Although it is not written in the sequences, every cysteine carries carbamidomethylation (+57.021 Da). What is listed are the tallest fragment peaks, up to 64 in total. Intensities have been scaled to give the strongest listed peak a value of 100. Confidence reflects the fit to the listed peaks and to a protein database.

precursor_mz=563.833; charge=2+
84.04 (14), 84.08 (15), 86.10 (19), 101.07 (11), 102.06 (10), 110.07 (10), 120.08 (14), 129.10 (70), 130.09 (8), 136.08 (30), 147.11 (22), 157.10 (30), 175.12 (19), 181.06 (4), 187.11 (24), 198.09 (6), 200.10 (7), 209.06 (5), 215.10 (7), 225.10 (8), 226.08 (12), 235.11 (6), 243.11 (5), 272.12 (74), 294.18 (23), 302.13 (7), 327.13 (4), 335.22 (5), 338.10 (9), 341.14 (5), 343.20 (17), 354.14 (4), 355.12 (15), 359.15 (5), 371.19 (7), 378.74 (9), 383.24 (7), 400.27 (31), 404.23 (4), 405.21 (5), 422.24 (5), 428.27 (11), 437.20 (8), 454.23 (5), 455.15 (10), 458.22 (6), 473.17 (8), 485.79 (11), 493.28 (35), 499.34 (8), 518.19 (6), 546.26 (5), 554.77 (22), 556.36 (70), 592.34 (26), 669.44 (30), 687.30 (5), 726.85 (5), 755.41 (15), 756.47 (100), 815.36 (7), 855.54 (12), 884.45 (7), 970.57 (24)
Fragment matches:
ion	m/z
y1 +R	175.12
y3 +PK	400.27
y4 +V	499.34
y5 +G	556.36
y6 +L	669.44
y6^2	335.22
y7 +S	756.47
y7^2	378.74
y8 +V	855.54
y8^2	428.27
y9 +D	970.57
y9^2	485.79
b2 +GV	157.10
b3 +D	272.12
b4 +V	371.19
b5 +S	458.22
y3-17	383.24
a2	129.10
a4	343.20
internal VS	187.11
internal VD	215.10
internal DVS	302.13
K-17 immonium	84.08
L/I immonium	86.10
Call: GVDVSLGVPKR [99%]
Calculated monoisotopic mass: 1125.6506 Da
Source protein: Apolipophorins (100120378, A0A7M7G5E8)
Residues: 899-909
Order not shown by the fragments: G1-V2, P9-K10
Likely interfering peptide: QNEYVAQFK/2 at m/z 563.78, with y1 147.11, b2 243.11, y2 294.18, y3 422.24, y4 493.28, y5 592.34, y6 755.41, y7 884.45

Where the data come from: The sample material stems from Nasonia vitripennis. Digest: trypsin. MS instrument: Q Exactive HF.